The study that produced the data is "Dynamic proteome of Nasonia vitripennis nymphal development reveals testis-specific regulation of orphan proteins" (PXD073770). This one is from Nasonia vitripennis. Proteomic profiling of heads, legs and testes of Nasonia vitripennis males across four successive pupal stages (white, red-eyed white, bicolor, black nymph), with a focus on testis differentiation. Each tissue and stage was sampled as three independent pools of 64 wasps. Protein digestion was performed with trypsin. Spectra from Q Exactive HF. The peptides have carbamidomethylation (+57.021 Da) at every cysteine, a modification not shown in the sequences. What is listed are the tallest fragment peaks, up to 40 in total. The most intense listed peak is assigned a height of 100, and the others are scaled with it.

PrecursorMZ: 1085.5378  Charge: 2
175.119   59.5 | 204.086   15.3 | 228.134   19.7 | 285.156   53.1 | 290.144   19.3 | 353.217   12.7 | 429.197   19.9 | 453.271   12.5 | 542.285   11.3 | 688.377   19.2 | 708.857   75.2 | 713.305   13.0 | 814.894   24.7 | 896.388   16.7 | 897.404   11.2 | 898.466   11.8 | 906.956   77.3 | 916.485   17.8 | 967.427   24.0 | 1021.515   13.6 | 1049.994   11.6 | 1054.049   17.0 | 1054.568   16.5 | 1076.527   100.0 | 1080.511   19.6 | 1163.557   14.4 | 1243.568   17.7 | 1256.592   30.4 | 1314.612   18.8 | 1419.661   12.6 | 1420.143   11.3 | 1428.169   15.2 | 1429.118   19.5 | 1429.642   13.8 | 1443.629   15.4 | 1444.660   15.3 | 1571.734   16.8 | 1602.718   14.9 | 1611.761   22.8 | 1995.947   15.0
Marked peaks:
1076.53	precursor-H2O²⁺
906.96	y16²⁺
708.86	y12²⁺
175.12	y1
814.89	y14²⁺
1611.76	y14-NH3
429.20	b4
290.14	y2
688.38	y5
916.49	y7
1995.95	b18
898.47	y7-H2O
542.29	b5
Best match: ELDALPDISNADLDRLEDR
Estimated confidence: probable, 90%
Alternatives: none
Mods: none | Formula: C90H148N26O36 | Mass error: +2.8 ppm | Matched intensity: 50% | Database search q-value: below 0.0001 | Source protein: Laminin subunit gamma-1 (A0A7M7G9M7) | Residues: 1533-1551 | Taxon: Nasonia vitripennis | Precursor neutral mass: 2169.061 Da | Order not shown by the fragments: E1-D3, P6-D7, I8-D12, L13-D14, R15-E17